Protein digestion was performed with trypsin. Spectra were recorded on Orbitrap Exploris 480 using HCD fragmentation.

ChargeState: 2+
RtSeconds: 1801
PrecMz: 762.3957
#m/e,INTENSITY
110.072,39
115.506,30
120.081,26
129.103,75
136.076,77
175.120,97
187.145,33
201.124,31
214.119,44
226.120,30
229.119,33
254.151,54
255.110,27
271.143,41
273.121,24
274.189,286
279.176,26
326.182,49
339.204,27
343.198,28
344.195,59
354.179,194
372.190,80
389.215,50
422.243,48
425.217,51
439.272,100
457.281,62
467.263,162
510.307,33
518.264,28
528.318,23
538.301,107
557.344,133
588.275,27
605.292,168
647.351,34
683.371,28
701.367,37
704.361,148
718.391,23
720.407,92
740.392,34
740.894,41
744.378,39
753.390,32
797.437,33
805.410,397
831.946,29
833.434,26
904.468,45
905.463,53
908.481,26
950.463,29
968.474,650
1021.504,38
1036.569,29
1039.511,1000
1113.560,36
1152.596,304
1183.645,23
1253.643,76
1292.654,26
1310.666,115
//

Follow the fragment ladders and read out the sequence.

The 2+ precursor ion, m/z 762.3957, has neutral mass 1522.777 Da.

y ions read from the C-terminal end; the starting point is water plus a proton (19.018):
y1 175.120: +156.102 = R
y2 274.189: +99.069 = V
y3 389.215: +115.026 = D
y4 518.264: +129.049 = E
y5 605.292: +87.028 = S
y6 704.361: +99.069 = V
y7 805.410: +101.049 = T
y8 968.474: +163.064 = Y
y9 1039.511: +71.037 = A
y10 1152.596: +113.085 = L/I
y11 1253.643: +101.047 = T
y12 1310.666: +57.023 = G
Intact peptide (MH+) less the final y ion: 213.12 = tentatively G + R, or N + V, order unknown

b series, N-terminal end first, starting from the mass of a proton (1.007):
b(n) 214.119: +213.112 = tentatively G + R, or N + V, order unknown
b(n) 271.143: +57.024 = G
b(n) 372.190: +101.047 = T

That gives (213.112 Da)GTLAYTVSEDVR; these steps do not settle the rest. Read L as L or I.

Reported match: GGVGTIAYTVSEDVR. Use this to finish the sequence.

- GGV: calculated 213.111, observed 213.112
The peptide's calculated mass is 1522.763 Da.

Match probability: 99%
Peak annotations: 136.076 is Y immonium, 175.120 is y1, 201.124 is TV internal, 214.119 is b3, 271.143 is b4, 274.189 is y2, 343.198 is GTIA internal, 344.195 is a5, 354.179 is b5-H2O, 372.190 is b5, 389.215 is y3, 467.263 is b6-H2O, 518.264 is y4, 538.301 is b7-H2O, 605.292 is y5, 701.367 is b8-H2O, 704.361 is y6, 753.390 is precursor-H2O^2, 805.410 is y7, 950.463 is y8-H2O, 968.474 is y8, 1021.504 is y9-H2O, 1039.511 is y9, 1152.596 is y10, 1253.643 is y11, 1292.654 is y12-H2O, 1310.666 is y12